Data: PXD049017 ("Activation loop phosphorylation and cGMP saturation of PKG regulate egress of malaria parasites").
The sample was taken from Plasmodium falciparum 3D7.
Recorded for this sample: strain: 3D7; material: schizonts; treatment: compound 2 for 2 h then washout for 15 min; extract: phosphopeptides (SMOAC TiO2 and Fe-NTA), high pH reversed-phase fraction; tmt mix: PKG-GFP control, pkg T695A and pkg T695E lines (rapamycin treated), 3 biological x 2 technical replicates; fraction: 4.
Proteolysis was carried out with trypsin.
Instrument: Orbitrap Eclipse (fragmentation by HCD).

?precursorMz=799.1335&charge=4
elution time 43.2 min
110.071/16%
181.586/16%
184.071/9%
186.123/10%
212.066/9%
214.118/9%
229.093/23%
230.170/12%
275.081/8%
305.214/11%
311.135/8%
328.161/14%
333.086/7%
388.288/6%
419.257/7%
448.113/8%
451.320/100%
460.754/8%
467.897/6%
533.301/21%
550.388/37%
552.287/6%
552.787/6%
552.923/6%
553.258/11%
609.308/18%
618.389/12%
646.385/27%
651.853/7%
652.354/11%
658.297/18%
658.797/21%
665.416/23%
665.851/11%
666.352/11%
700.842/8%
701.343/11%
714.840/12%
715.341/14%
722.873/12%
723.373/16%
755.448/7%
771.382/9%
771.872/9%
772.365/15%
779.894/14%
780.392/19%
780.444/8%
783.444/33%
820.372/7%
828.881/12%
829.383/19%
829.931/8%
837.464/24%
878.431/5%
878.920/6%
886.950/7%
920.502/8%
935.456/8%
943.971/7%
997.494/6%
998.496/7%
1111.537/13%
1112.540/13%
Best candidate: [TMTpro]-NNIHHS[Phospho]NNINNVNNVNC[Carbamidomethyl]GDDVK[TMTpro]
How sure: 99%
Modifications: a TMTpro tag on the N-terminus, phosphorylation on S6, carbamidomethylation on C17 and a TMTpro tag on K22
Molecular formula: C115[13C]14H208N39[15N]4O47PS
Theoretical neutral mass: 3192.5017 Da
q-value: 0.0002
Protein match: Coatomer alpha subunit, putative (PF3D7_0606700, C6KSR5)
Protein's organism: Plasmodium falciparum
Measured neutral mass: 3192.505 Da
Labelled peaks: immonium H (110.07), int. NV-CO (186.12), int. NV (214.12), int. NN (229.09), int. NC[Carbamidomethyl] (275.08), tag ion (305.21), int. NNV (328.16), int. C[Carbamidomethyl]GD (333.09), b1 (419.26), int. C[Carbamidomethyl]GDD (448.11), y1 (451.32), b5 2+ (460.75), b2 (533.30), y2 (550.39), b7-H3PO4 2+ (552.29), b7-H3PO4 2+ M+1 (552.79), b11 3+ (552.92), b11 3+ M+1 (553.26), b8-H3PO4 2+ (609.31), a3 (618.39), b3 (646.39), b8 2+ (658.30), b8 2+ M+1 (658.80), y3 (665.42), b9-H3PO4 2+ (665.85), b9-H3PO4 2+ M+1 (666.35), b9 2+ (714.84), b9 2+ M+1 (715.34), b10-H3PO4 2+ (722.87), b10-H3PO4 2+ M+1 (723.37), a4 (755.45), b11-H3PO4 2+ (779.89), b11-H3PO4 2+ M+1 (780.39), y4 (780.44), b4 (783.44), b11-NH3 2+ (820.37), b11 2+ (828.88), b11 2+ M+1 (829.38), y5 (837.46), b5 (920.50), y6 (997.49), y6 M+1 (998.50), y7 (1111.54), y7 M+1 (1112.54)